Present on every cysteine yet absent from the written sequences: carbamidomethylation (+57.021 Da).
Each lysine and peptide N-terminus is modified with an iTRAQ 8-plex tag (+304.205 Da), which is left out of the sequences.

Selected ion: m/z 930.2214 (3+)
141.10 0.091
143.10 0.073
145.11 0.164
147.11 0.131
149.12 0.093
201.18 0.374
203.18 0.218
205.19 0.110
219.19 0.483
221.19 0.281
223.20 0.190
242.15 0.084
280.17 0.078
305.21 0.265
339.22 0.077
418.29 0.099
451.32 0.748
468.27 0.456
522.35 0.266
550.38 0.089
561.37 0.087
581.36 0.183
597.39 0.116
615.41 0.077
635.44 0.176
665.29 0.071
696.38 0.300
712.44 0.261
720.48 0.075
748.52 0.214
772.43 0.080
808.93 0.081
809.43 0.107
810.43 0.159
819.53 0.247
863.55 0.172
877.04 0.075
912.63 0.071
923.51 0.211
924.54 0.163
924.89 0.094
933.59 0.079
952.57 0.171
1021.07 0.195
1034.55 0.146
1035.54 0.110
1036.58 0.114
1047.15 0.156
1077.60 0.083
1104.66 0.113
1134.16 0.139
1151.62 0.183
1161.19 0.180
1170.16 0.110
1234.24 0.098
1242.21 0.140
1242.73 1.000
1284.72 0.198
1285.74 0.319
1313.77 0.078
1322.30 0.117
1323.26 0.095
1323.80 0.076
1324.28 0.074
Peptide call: YIDNLLDTIQKDLLAK
Conf.: 99%
PTMs: only the fixed ones | Chemical formula: C106[13C]21H214N29[15N]3O36 | Calculated monoisotopic mass: 2787.6514 Da | Error: -3.2 ppm | Explained intensity: 44% | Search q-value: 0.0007 | Neutral mass: 2787.642 Da | Order taken from the database: T8-K11
Fragment ions: [(451.32, "y1"), (522.35, "y2"), (635.44, "y3"), (748.52, "y4"), (863.55, "y5"), (819.53, "y9 2+"), (877.04, "y10 2+"), (933.59, "y11 2+"), (1047.15, "y13 2+"), (1104.66, "y14 2+"), (1161.19, "y15 2+"), (468.27, "b1"), (581.36, "b2"), (696.38, "b3"), (810.43, "b4"), (923.51, "b5"), (1036.58, "b6"), (1151.62, "b7"), (1021.07, "b12 2+"), (1077.60, "b13 2+"), (1134.16, "b14 2+"), (924.54, "precursor-NH3 3+"), (242.15, "internal IQ"), (305.21, "intact tag")]

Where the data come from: This one is from Phaeodactylum tricornutum. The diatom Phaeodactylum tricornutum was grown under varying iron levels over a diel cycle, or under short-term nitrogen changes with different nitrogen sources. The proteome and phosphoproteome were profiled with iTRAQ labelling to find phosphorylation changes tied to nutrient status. Recorded for this sample: material: cells. The protein sample was treated with trypsin for digestion. Instrument used: LTQ Orbitrap Velos.